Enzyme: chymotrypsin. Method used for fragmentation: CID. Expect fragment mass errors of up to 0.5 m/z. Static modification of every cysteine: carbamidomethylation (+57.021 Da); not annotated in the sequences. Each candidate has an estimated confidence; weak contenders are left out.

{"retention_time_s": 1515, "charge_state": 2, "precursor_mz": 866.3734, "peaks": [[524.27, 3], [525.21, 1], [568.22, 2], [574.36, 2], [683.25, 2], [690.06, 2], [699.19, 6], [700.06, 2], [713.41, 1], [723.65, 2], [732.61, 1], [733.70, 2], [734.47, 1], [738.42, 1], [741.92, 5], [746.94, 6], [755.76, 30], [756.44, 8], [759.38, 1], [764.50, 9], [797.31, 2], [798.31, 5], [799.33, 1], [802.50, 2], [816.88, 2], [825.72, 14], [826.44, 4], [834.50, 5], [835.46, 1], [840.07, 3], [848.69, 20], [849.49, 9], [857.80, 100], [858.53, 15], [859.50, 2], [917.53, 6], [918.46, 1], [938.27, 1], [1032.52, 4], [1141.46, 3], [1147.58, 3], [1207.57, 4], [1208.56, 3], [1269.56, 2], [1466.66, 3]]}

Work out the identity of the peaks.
{"y4+": 574.36, "y8+": 917.53, "y9+": 1032.52, "y10+": 1147.58, "y13+": 1466.66, "b14++": 764.50, "b6-NH3+": 683.25, "b7-H2O+": 797.31, "b7-NH3+": 798.31, "b11-NH3+": 1141.46, "b12-NH3+": 1269.56, "prec-H2O++": 857.80, "b7-NH3+ 13C": 799.33, "y8+ 13C": 918.46}

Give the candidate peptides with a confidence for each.
QHGM[+15.9949]DDDGTGQKQIW (prob. 99%)

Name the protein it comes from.
Gelsolin (GSN, P06396), residues 436 to 450.

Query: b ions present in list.
b14.